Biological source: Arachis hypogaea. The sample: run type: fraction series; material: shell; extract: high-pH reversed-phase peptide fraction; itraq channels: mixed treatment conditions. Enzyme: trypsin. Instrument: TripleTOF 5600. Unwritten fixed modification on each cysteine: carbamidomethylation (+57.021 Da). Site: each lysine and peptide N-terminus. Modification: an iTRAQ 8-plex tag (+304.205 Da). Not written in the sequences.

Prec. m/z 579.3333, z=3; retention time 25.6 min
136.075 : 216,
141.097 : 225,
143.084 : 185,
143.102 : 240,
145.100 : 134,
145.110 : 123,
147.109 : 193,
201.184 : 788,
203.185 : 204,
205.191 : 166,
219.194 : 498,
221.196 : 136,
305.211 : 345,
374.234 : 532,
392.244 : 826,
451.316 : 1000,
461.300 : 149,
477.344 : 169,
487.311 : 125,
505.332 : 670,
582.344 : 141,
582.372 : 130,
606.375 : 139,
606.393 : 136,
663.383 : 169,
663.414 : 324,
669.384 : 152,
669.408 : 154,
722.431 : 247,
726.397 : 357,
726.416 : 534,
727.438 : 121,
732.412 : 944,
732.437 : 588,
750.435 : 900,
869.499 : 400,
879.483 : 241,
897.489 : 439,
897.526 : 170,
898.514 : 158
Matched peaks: y1 (451.316), y3 (669.384), y4 (726.416), b1 (392.244), b2 (505.332), b3 (606.375), b5 (750.435), b6 (897.489), b2-H2O (487.311), b5-H2O (732.412), b6-H2O (879.483), a5 (722.431), a6 (869.499), cleaved tag (305.211)
Proposed peptide: SITGSFIGSMK
Conf.: 0.99
Modified residues: only the fixed ones; Formula: C63[13C]14H130N18[15N]2O22S; Theoretical neutral mass: 1734.9800 Da; Explained intensity: 52%; Backbone bonds with an ion: 8 of 10; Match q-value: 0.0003